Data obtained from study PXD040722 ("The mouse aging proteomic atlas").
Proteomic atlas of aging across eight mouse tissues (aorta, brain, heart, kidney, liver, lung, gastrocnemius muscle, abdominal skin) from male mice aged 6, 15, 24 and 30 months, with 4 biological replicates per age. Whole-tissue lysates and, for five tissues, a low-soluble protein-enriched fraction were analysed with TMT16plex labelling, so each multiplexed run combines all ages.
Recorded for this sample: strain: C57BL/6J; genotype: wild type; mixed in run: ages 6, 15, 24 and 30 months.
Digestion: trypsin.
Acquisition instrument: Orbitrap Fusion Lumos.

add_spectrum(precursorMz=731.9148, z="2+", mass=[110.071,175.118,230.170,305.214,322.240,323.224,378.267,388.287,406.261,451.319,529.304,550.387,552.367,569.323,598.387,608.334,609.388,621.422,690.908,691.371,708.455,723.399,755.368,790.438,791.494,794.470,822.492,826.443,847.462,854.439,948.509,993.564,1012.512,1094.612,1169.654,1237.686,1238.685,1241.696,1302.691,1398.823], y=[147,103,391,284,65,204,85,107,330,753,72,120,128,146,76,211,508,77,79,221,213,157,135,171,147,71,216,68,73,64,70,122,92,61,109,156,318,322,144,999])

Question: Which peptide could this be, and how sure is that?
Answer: [TMTpro]-TW[Oxidation]M[Oxidation]VGTK[TMTpro]
Confidence: strong, 90%

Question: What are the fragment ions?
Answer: 451.32 is y1 +K[TMTpro] | 552.37 is y2 +T | 609.39 is y3 +G | 708.46 is y4 +V | 406.26 is b1 +[TMTpro]-T | 608.33 is b2 +W[Oxidation] | 755.37 is b3 +M[Oxidation] | 854.44 is b4 +V | 1012.51 is b6 +GT | 791.49 is y5-64 | 993.56 is y6-64 | 691.37 is b3-64 | 790.44 is b4-64 | 847.46 is b5-64 | 948.51 is b6-64 | 378.27 is a1 | 826.44 is a4 | 723.40 is parent-17(2+) | 305.21 is tag ion

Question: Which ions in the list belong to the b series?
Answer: b1, b2, b3, b4 and b6.

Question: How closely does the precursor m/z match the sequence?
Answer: A theoretical m/z of 731.9146 puts the error at +0.2 ppm.

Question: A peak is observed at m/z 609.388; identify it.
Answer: The peak at m/z 609.388 comes from y3, that is, the last 3 residues (GTK), charge 1+.